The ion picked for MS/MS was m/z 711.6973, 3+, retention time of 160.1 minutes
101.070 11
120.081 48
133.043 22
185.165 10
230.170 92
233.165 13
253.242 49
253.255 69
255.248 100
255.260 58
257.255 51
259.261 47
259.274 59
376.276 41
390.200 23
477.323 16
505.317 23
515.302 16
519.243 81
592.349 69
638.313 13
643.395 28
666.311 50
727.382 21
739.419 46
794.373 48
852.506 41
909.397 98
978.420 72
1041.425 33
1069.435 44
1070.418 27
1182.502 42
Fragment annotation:
376.276  y1
505.317  y2
592.349  y3
739.419  y4
852.506  y5
390.200  b1
519.243  b2
666.311  b3
794.373  b4
909.397  b5
1069.435  b6
1182.502  b7
638.313  a3
101.070  imm(Q)
120.081  imm(F)
133.043  imm(C(cam))
230.170  intact tag
ID: (+229.16)-C(+57.02)EFQDC(+57.02)LVLFSEK(+229.16)
Confidence: 99%
Modified residues: a TMT 6/10/11-plex tag on the N-terminus, carbamidomethylation on C1, carbamidomethylation on C6 and a TMT 6/10/11-plex tag on K13 | Chemical formula: C89[13C]8H151N19[15N]2O28S2 | Theoretical neutral mass: 2132.0688 Da | Intensity explained: 54% | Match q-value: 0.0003 | From protein: Chaperonin GroEL (MGAL_10B065034, A0A8B6GSX9) | Protein positions: 235-247 | Organism: Mytilus galloprovincialis | Neutral mass: 2132.070 Da | Order not shown by the fragments: none

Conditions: Derived from Mytilus galloprovincialis. The sample: material: oocytes; multiplexed conditions: seawater control, DMSO 1.5 M, ethylene glycol 1.5 M, each cryoprotectant with flash freezing or monitored slow freezing; fraction: 4. The digest was prepared with trypsin. Run on LTQ Orbitrap Elite.